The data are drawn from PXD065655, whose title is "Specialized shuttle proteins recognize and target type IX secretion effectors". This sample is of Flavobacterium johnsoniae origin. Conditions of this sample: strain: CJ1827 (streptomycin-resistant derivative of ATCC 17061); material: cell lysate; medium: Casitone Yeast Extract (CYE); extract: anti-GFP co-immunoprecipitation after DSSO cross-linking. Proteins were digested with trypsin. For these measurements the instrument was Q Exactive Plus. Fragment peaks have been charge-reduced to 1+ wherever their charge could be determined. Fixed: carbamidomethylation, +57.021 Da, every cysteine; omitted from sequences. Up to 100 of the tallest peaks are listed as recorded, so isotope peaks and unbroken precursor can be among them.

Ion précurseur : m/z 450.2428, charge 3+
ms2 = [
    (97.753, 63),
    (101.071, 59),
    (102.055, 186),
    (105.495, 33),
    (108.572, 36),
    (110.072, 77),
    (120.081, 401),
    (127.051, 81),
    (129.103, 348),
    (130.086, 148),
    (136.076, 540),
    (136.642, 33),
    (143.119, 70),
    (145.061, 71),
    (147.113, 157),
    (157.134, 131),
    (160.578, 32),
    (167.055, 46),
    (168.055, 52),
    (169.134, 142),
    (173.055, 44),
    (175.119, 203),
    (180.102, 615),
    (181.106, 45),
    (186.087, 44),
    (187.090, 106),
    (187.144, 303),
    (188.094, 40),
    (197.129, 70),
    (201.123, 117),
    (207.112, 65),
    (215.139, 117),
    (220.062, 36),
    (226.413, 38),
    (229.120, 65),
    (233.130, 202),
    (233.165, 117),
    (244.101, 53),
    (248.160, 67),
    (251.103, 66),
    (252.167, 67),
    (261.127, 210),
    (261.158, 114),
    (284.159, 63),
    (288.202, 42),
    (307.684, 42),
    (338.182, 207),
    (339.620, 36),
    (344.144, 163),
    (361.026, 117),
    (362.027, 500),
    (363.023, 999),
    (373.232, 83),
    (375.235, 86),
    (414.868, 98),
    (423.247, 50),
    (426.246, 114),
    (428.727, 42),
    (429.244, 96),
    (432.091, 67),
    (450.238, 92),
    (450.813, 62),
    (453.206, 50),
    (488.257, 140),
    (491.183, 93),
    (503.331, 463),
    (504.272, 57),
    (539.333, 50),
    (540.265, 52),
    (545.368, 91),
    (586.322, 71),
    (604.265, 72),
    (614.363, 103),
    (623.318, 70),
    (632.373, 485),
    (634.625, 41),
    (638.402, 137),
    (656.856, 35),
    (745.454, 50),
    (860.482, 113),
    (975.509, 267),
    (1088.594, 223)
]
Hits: {"LM(+15.99)IDDIESLRK": "99%"}
Molecular formula: C57H101N15O20S | Monoisotopic mass: 1347.7068 Da | Error: -0.2 ppm | Matched intensity: 34% | Bond coverage: 7 of 10 | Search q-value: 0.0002 | Source protein: Peptidase family S33 (Fjoh_0689, A5FM48) | Location: 100-110 | Species: Flavobacterium johnsoniae
Fragment annotation: 102.055 [Imm-E], 129.103 [y1-H2O], 130.086 [y1-NH3], 147.113 [y1], 197.129 [b2-CH4SO], 233.130 [a2], 252.167 [y4^2], 261.127 [b2], 307.684 [y5-H2O^2], 344.144 [IDD internal], 373.232 [y6^2], 488.257 [y8^2], 491.183 [M(+15.99)IDD internal], 503.331 [y4], 540.265 [b5-CH4SO], 604.265 [b5], 614.363 [y5-H2O], 632.373 [y5], 745.454 [y6], 860.482 [y7], 975.509 [y8], 1088.594 [y9]